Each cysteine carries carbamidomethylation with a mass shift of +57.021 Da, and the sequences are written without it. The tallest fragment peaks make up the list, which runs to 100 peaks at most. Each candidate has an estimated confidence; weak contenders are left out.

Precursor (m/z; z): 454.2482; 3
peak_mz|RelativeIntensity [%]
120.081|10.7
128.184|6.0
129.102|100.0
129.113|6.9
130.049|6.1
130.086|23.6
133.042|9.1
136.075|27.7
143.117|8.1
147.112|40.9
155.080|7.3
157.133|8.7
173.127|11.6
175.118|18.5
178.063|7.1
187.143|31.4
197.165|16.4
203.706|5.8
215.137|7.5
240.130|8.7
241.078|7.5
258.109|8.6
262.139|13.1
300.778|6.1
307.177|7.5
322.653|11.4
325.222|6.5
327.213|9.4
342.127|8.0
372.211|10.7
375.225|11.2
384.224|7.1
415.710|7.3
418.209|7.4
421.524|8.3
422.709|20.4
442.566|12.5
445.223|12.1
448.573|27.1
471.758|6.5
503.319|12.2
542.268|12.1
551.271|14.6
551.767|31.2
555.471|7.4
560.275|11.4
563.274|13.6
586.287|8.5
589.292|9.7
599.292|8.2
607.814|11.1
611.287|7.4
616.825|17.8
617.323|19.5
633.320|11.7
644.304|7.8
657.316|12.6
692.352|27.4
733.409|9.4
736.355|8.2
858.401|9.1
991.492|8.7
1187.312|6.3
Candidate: KIQEETEKLDK
Estimated probability: 0.99
Other candidates: nothing close
Elemental formula: C58H101N15O22 | Precursor mass error: -1.3 ppm | Explained intensity: 42% | Bonds covered: 8 of 10 | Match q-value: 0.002
Annotated peaks:
y1-H2O: 129.102
y1-NH3: 130.086
y1: 147.112
y2: 262.139
y3: 375.225
parent-NH3+++: 448.573
y4: 503.319
y9-H2O++: 551.271
y9-NH3++: 551.767
y9++: 560.275
b10-NH3++: 599.292
b10++: 607.814
y10++: 616.825
y10++ iso1: 617.323
y6: 733.409
y8: 991.492

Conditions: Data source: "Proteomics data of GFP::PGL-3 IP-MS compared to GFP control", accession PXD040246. The origin of the sample is Caenorhabditis elegans. Recorded for this sample: material: embryos; treatment: heat stress (26 °C); extract: GFP-Trap immunoprecipitation. Protease for the digest: trypsin. The peptide ions were fragmented by HCD; the mass spectrometer was Orbitrap Exploris 480.